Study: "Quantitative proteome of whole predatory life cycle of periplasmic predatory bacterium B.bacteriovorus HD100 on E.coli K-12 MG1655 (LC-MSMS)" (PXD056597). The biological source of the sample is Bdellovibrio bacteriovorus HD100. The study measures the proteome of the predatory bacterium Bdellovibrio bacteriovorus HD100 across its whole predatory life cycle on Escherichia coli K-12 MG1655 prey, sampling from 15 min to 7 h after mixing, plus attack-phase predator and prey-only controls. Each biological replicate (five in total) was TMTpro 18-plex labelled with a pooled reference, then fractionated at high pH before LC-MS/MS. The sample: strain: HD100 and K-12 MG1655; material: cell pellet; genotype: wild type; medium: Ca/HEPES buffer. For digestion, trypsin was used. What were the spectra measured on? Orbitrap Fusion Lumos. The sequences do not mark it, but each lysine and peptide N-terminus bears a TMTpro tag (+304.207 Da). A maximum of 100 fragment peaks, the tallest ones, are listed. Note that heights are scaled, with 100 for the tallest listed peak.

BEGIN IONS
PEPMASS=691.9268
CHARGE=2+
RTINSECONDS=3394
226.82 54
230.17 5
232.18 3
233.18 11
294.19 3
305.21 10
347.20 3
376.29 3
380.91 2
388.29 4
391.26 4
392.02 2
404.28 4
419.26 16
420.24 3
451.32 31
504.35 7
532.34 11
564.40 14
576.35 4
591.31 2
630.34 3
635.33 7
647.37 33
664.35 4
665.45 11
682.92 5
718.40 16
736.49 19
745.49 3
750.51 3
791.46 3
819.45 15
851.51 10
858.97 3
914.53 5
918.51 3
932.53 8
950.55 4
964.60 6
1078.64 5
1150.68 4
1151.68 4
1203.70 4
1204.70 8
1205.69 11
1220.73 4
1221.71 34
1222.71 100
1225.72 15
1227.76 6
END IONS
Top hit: NIDATLK - 50%; or NIDATIK - 50%
These differ only by I and L, which have the same mass.
Measured neutral mass: 1381.839 Da
Fragment annotation for the first candidate: 451.32 is y1; 564.40 is y2; 665.45 is y3; 736.49 is y4; 851.51 is y5; 964.60 is y6; 419.26 is b1; 532.34 is b2; 647.37 is b3; 718.40 is b4; 819.45 is b5; 932.53 is b6; 630.34 is b3-NH3; 914.53 is b6-H2O; 391.26 is a1; 504.35 is a2; 791.46 is a5; 682.92 is precursor-H2O^2; 305.21 is intact tag